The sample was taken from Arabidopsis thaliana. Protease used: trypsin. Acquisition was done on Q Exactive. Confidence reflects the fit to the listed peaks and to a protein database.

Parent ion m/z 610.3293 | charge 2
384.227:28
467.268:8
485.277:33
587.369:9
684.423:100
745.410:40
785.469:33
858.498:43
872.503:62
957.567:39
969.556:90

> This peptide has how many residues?
10 amino acid residues.

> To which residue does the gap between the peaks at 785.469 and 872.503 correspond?
Here the gap is 87.034, a match for serine (S) with its residue mass of 87.032.

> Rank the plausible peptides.
YSPSTPWIIR
Estimated confidence: 99%

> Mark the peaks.
485.277 y8^2+, 587.369 y4, 684.423 y5, 785.469 y6, 872.503 y7, 969.556 y8

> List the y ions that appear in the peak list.
y4, y5, y6, y7 and y8.

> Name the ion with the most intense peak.
m/z 684.423 is y5: the last 5 residues (PWIIR), charge 1+.